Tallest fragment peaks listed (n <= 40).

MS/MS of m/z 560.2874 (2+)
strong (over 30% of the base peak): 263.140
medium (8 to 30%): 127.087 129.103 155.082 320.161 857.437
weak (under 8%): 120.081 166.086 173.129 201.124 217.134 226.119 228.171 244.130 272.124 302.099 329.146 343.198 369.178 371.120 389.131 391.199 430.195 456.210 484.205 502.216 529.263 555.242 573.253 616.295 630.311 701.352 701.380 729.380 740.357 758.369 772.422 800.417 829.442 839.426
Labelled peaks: y1 +F (166.086), y2 +P (263.140), y3 +G (320.161), y4 +A (391.199), b2 +VK (228.171), b3 +D (343.198), b5 +GE (529.263), b6 +S (616.295), b7 +L (729.380), b8 +A (800.417), b9 +G (857.437), b9-H2O (839.426), a7 (701.380), a8 (772.422), a9 (829.442), internal GP-CO (127.087), internal GP (155.082), internal SL-CO (173.129), internal SL (201.124), internal AGP (226.119), internal KD (244.130), internal DGE (302.099), internal DGES (389.131), internal KDGE (430.195), immonium F (120.081)
Candidates, best first:
- VKDGESLAGPF | near certain
PTMs: none
Elemental formula: C50H78N12O17
Monoisotopic mass: 1118.5608 Da
Bonds covered: 8 of 10
Taxon: Caenorhabditis elegans
Termini: one end was not made by the enzyme
Stretches of unproven order: V1-K2, G4-E5

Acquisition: This one is from Caenorhabditis elegans. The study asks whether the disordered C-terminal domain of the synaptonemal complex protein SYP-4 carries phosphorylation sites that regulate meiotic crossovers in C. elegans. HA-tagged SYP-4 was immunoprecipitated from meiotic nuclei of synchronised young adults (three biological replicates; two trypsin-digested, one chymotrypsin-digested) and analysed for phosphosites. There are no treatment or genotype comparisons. Recorded for this sample: strain: syp-4::ha(ie29); gfp::cosa-1(meIs8); genotype: HA-tagged SYP-4, GFP-tagged COSA-1; material: meiotic nuclei from germline; time: young adult (48 hours after L1); medium: peptone-enriched nematode growth medium with E. coli OP50; treatment: bait: anti-HA antibody (SYP-4::HA); extract: anti-HA immunoprecipitation, in-gel digestion. Digest: chymotrypsin.